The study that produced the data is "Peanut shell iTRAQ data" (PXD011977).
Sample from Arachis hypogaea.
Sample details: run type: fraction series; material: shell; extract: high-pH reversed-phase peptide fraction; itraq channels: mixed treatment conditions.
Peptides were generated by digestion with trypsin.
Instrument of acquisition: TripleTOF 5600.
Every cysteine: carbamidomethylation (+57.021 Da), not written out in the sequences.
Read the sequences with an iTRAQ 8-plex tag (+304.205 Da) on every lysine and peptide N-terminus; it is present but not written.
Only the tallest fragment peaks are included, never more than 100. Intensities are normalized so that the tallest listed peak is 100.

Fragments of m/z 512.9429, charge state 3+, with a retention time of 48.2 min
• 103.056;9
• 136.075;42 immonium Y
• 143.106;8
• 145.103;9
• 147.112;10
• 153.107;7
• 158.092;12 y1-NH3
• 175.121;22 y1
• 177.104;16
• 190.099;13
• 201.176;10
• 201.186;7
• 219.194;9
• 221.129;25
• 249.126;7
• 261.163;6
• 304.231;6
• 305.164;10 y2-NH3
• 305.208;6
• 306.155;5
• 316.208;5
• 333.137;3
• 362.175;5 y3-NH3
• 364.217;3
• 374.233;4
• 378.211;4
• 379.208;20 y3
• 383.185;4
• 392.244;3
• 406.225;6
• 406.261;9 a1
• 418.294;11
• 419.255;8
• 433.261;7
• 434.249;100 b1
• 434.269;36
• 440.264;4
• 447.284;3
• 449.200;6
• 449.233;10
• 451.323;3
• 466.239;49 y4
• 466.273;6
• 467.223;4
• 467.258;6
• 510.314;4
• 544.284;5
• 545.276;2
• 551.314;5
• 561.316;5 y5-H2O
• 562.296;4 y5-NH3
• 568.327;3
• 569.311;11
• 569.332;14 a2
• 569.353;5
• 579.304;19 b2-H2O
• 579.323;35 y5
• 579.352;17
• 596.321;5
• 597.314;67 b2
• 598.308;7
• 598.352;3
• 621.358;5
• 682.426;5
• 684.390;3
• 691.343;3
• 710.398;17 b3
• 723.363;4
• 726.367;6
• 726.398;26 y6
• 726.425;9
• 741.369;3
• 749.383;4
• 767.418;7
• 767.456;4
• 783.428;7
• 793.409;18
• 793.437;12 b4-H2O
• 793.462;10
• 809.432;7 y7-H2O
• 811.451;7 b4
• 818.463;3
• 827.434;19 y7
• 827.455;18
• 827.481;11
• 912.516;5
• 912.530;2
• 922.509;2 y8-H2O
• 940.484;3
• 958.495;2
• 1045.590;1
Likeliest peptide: EYLTFLSGFR (0.99)
Mods: only the fixed ones
Monoisotopic mass: 1535.8291 Da
Intensity explained: 51%
Species: Arachis hypogaea
Residues the ladder does not order: G8-F9